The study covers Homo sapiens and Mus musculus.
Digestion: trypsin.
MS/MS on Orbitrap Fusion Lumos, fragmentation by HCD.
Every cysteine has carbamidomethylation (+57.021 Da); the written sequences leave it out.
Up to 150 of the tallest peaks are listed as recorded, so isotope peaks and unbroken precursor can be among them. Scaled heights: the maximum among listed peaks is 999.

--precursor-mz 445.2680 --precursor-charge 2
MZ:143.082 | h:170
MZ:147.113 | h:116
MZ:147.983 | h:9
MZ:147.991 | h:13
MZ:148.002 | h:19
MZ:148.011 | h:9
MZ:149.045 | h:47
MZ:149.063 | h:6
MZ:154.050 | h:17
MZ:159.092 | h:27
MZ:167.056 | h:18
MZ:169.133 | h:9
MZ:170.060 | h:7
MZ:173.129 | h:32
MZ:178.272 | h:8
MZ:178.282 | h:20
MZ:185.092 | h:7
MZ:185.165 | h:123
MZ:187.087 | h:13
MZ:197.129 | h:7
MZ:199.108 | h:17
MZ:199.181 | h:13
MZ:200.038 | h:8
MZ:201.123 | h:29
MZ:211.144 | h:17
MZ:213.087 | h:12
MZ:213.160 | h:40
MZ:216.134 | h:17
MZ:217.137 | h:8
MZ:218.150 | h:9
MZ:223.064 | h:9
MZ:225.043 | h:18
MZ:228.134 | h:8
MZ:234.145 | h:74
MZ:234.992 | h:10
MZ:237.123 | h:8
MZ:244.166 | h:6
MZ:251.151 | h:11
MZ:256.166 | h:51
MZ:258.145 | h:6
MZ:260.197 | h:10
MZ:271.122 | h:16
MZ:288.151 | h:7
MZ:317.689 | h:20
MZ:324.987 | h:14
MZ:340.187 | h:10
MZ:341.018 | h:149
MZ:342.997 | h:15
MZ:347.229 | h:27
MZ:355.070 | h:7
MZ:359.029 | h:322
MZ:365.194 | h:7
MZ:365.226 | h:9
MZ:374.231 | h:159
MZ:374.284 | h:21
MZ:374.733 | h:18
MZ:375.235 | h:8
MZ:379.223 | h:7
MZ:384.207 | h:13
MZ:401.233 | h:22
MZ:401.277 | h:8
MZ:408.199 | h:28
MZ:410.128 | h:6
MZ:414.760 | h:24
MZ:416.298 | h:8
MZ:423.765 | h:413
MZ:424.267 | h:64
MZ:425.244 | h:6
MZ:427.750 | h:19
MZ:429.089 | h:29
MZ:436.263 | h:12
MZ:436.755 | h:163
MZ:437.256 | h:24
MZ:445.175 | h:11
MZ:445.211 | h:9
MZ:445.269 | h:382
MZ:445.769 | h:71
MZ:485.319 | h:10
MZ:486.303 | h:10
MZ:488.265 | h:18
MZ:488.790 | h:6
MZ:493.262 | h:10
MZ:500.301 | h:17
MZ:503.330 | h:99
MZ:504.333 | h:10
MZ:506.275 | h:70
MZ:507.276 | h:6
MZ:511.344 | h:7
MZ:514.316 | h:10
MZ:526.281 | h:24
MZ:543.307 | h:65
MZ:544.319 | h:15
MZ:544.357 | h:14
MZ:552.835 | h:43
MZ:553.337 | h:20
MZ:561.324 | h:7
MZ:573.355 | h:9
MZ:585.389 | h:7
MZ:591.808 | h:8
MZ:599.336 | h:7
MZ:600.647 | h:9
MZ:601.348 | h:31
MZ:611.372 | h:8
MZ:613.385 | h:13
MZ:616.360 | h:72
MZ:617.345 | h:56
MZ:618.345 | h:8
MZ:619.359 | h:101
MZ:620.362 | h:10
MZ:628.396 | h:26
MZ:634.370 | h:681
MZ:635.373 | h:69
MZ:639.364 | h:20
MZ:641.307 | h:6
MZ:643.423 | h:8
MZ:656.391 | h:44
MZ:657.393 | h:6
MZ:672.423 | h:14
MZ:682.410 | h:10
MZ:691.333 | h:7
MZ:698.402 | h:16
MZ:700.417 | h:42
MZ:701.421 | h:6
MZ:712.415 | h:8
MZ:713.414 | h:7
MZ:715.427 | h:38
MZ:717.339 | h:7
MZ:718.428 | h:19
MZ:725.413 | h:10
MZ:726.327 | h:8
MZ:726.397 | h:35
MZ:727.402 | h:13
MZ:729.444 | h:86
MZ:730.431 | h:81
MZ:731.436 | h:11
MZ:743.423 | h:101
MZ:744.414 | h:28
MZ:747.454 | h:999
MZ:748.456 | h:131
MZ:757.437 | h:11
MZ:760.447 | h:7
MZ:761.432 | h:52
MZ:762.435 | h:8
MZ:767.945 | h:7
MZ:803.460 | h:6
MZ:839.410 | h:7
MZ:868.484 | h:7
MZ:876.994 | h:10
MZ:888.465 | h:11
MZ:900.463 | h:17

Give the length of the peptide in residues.
It contains 7 residues.

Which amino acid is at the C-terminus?
That is lysine (K).

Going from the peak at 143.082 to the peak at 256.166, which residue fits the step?
Gap 113.084: leucine or isoleucine (L/I), residue mass 113.084.

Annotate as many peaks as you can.
147.113  y1 +K
234.145  y2 +S
347.229  y3 +L
503.330  y4 +R
634.370  y5 +M
317.689  y5²⁺
747.454  y6 +L
374.231  y6²⁺
143.082  b1 +[+43.0058]-V
256.166  b2 +L
543.307  b4 +MR
656.391  b5 +L
743.423  b6 +S
216.134  y2-H2O
485.319  y4-H2O
486.303  y4-NH3
616.360  y5-H2O
617.345  y5-NH3
729.444  y6-H2O
730.431  y6-NH3
365.226  y6-H2O²⁺
526.281  b4-NH3
639.364  b5-NH3
725.413  b6-H2O
726.397  b6-NH3
628.396  a5
715.427  a6
436.263  precursor-H2O²⁺
436.755  precursor-NH3²⁺
445.269  precursor²⁺
173.129  int LS-CO
201.123  int LS
288.151  int MR
401.233  int LMR
488.265  int MRLS
514.316  int LMRL
374.733  y6²⁺ isotope
375.235  y6²⁺ 2nd isotope
437.256  precursor-NH3²⁺ isotope
445.769  precursor²⁺ isotope
504.333  y4 isotope
618.345  y5-NH3 isotope
635.373  y5 isotope
657.393  b5 isotope
727.402  b6-NH3 isotope
731.436  y6-NH3 isotope
748.456  y6 isotope

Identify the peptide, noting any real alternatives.
[+43.0058]-VLMRLSK
Conf.: highly likely, 85%

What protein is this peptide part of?
Large ribosomal subunit protein eL34 (RPL34, P49207, Homo sapiens), residues 63 to 69 (not unique: other genes encoding it, 1).

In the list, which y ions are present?
y1, y2, y3, y4, y5 and y6.

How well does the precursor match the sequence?
Theoretical m/z 445.2680; mass error -0.1 ppm.

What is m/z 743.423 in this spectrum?
That's b6 at m/z 743.423, in other words the first 6 residues (VLMRLS), charge 1+.